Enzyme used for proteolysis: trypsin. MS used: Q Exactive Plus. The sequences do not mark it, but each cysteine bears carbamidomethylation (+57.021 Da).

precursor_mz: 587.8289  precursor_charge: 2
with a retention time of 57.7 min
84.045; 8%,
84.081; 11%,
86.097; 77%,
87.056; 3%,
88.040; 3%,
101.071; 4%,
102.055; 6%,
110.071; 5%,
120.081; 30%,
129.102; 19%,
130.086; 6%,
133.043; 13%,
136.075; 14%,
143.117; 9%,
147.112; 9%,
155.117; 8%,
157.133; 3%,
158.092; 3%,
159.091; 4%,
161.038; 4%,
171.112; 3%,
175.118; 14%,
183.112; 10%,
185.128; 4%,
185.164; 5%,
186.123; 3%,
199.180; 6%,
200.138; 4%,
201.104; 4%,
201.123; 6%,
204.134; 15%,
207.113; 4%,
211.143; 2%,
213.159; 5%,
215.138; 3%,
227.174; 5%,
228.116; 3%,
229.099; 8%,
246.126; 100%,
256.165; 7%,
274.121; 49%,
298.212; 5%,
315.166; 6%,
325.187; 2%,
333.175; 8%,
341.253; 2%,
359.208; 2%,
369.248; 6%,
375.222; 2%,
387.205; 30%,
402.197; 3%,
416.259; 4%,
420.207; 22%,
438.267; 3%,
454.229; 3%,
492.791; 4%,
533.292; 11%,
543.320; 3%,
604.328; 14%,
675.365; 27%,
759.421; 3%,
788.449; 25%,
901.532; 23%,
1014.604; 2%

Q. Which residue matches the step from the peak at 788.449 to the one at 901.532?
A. Peak-to-peak difference 113.083; matches leucine or isoleucine (L/I), residue mass 113.084.

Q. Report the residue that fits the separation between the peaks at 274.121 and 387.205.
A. Observed difference: 113.084. Matching residue: leucine or isoleucine (L/I). Residue mass: 113.084.

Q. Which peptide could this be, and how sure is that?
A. CLLLAALSEGK [0.99]

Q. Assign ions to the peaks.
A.
246.126  a2
86.097  Imm-L/I
274.121  b2
387.205  b3
675.365  y7
788.449  y8
901.532  y9
420.207  y4
129.102  y1-H2O
204.134  y2
604.328  y6
133.043  a1
533.292  y5
84.081  Imm-K-NH3
183.112  int LS-H2O
147.112  y1
333.175  y3
84.045  Imm-E-H2O
256.165  int LAA
199.180  int LL-CO
369.248  int LLAA
315.166  y3-H2O
102.055  Imm-E
201.123  int LS
130.086  y1-NH3
227.174  int LL
298.212  int LLA
185.128  int LA
157.133  int LA-CO
186.123  y2-H2O
402.197  y4-H2O
359.208  a3

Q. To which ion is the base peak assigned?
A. Ion: a2. m/z: 246.126. Corresponds to the first 2 residues (CL), charge 1+, minus CO.

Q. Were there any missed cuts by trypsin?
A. Zero missed sites.